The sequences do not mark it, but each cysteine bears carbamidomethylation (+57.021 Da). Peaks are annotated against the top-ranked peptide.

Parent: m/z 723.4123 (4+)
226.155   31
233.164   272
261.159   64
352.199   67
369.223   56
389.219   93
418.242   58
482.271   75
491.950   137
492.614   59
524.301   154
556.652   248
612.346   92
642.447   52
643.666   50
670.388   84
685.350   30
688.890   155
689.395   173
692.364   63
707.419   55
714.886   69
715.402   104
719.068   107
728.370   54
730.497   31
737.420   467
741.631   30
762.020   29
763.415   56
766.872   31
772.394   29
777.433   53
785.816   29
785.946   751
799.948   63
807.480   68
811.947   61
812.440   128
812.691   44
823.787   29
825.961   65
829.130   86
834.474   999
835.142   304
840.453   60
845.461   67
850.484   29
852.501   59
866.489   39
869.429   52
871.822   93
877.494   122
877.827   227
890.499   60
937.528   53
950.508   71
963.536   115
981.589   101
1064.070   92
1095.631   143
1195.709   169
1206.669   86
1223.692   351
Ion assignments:
369.223 → y3 +PPR
869.429 → y8
688.890 → y12(2+)
737.420 → y13(2+) +P
491.950 → y13(3+)
785.946 → y14(2+) +P
524.301 → y14(3+)
834.474 → y15(2+) +P
556.652 → y15(3+)
877.494 → y23(3+)
261.159 → b2 +FI
389.219 → b3 +Q
981.589 → b8
1095.631 → b9 +N
1223.692 → b10 +Q
612.346 → b10(2+)
352.199 → y3-17
777.433 → y14-17(2+)
825.961 → y15-17(2+)
850.484 → b7-18
1206.669 → b10-17
233.164 → a2
707.419 → int. PR(me2)PTLN
689.395 → y12(2+) isotope
877.827 → y23(3+) isotope
ID: FIQPR(me2)PTLNQPPPPLIR(me2)PANSMPPR (prob. 35%); alternatively something else (prob. 65%)
Observed mass: 2889.620 Da

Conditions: Source organism: Homo sapiens. The proteins had been digested by trypsin. Tandem mass spectra were obtained by HCD.